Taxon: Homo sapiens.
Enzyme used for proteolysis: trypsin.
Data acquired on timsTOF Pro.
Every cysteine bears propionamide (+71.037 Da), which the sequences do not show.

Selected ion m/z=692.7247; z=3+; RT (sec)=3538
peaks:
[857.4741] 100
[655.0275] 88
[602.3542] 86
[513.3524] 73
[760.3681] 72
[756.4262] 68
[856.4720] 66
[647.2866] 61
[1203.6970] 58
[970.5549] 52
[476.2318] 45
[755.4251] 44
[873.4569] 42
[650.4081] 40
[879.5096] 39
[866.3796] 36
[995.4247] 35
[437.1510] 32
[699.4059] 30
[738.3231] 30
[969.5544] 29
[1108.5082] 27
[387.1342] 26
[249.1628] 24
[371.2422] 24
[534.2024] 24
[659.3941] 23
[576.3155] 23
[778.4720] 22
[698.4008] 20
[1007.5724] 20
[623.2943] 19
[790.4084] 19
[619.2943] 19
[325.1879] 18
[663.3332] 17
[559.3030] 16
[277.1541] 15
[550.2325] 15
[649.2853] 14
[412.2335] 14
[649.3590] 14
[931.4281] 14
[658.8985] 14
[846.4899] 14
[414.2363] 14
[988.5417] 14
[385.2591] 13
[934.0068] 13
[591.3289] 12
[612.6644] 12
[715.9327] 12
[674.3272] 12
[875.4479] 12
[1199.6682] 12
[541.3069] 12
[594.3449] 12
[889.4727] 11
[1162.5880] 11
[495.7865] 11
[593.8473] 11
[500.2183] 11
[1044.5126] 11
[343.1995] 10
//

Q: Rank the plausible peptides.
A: IPCDFLIPVQTQHPIRK
Confidence: firm

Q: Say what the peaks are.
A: 325.1879 (int(PVQ)), 387.1342 (int(PCD)), 437.1510 (int(CDF)), 495.7865 (y8-NH3++), 500.2183 (b4), 513.3524 (y4), 534.2024 (int(PCDF)), 550.2325 (int(CDFL)), 593.8473 (y10-NH3++), 594.3449 (y10-NH3++ isotope), 602.3542 (y10++), 619.2943 (a5), 647.2866 (b5), 650.4081 (y5), 655.0275 (y16+++), 658.8985 (y11++), 760.3681 (b6), 778.4720 (y6), 846.4899 (y14++), 873.4569 (b7), 879.5096 (y7), 1007.5724 (y8), 1203.6970 (y10)